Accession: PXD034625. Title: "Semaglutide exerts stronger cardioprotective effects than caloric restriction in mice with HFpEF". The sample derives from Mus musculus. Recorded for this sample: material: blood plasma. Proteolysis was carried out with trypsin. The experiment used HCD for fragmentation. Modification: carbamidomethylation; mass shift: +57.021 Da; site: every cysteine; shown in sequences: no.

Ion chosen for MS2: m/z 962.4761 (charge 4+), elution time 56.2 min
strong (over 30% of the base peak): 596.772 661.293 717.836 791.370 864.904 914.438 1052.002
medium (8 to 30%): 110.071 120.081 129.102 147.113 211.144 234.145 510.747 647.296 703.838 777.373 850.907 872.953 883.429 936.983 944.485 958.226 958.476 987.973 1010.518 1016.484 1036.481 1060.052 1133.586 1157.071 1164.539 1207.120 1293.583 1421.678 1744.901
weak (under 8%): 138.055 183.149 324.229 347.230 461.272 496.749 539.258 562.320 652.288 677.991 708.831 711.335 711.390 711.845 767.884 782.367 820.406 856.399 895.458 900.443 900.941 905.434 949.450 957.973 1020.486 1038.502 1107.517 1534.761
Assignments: 110.071 is H immonium, 120.081 is F immonium, 129.102 is y1-H2O, 147.113 is y1, 183.149 is int. PL-CO, 211.144 is int. PL, 234.145 is y2, 324.229 is int. PLL, 347.230 is y3, 461.272 is y4, 510.747 is b9++, 539.258 is b10++, 562.320 is y5, 596.772 is b11++, 647.296 is y12++, 652.288 is b12-H2O++, 661.293 is b12++, 677.991 is b18+++, 708.831 is b13-H2O++, 717.836 is b13++, 767.884 is y14++, 782.367 is b14-H2O++, 791.370 is b14++, 820.406 is y7, 864.904 is b15++, 872.953 is y16++, 883.429 is b8, 905.434 is b16-H2O++, 914.438 is b16++, 936.983 is y18++, 949.450 is y8, 957.973 is precursor-H2O++++, 958.226 is precursor-NH3++++, 958.476 is precursor-NH3++++ 13C, 987.973 is b17++, 1010.518 is y19++, 1016.484 is b18++, 1020.486 is b9, 1036.481 is y9, 1052.002 is b19++, 1060.052 is y20++, 1107.517 is y10, 1133.586 is y21++, 1157.071 is b21++, 1164.539 is y11, 1207.120 is y22++, 1293.583 is y12, 1421.678 is y13, 1534.761 is y14, 1744.901 is y16
Peptide call: RPQTVEGDHGDEIFFVFGAPLLKEGASEEETNLSK (confident, 99%)
Mods: none; Calculated mass: 3845.8748 Da; Matched intensity: 89%; Measured neutral mass: 3845.875 Da